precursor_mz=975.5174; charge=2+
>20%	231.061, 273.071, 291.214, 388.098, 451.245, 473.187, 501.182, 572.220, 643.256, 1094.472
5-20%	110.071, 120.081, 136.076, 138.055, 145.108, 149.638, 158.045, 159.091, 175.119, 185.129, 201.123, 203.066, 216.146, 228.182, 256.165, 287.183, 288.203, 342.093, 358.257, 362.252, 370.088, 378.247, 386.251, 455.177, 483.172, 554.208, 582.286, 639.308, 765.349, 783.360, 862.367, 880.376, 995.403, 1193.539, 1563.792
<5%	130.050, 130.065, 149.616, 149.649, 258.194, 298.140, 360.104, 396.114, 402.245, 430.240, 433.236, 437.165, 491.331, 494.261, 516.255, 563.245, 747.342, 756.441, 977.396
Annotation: 291.214 is y1+ +K[+144.1021], 378.247 is y2+ +S, 491.331 is y3+ +L, 563.245 is b4+, 145.108 is tag ion
Peptide call: [+144.1021]-SSDEVVNEVAGDILSK[+144.1021] (leaning, 65%); another sequence or form (doubtful, 35%)
Neutral mass: 1949.020 Da

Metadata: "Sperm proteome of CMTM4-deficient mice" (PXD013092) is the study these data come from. The sample analysed here came from Mus musculus. The digesting enzyme was trypsin. Source instrument: Q Exactive.